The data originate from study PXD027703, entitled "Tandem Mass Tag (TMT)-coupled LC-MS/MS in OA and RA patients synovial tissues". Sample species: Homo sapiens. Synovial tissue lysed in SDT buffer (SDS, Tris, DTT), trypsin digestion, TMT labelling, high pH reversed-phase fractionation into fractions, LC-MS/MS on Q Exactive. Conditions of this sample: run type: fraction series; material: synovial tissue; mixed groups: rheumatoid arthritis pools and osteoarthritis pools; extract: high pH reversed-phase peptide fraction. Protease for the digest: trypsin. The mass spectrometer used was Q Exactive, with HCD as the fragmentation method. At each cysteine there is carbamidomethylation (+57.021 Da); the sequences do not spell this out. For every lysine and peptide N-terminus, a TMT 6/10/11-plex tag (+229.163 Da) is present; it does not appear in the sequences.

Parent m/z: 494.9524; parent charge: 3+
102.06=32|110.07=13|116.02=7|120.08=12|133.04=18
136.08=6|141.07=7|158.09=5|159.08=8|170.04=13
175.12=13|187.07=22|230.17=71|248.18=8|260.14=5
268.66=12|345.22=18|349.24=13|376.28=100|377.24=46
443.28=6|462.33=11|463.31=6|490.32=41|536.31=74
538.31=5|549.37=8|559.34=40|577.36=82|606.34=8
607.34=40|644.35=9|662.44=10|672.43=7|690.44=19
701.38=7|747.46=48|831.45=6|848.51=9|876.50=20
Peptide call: FISLGEACK
Assignment confidence: firm
Alternative assignments: none
Calculated mass: 1481.8318 Da; Precursor mass error: +2.4 ppm; Matched intensity: 84%; Bonds covered: 8 of 8; Protein: Complement C3 (C3, P01024); Location: 713-721; Precursor neutral mass: 1481.835 Da
Fragment ions: 376.28 = y1, 536.31 = y2, 268.66 = y2++, 607.34 = y3, 377.24 = b1, 490.32 = b2, 577.36 = b3, 690.44 = b4, 747.46 = b5, 876.50 = b6, 260.14 = y2-NH3++, 559.34 = b3-H2O, 672.43 = b4-H2O, 349.24 = a1, 462.33 = a2, 549.37 = a3, 848.51 = a6, 159.08 = int(GE-CO), 187.07 = int(GE), 102.06 = Imm-E, 120.08 = Imm-F, 133.04 = Imm-C(cam), 230.17 = tag ion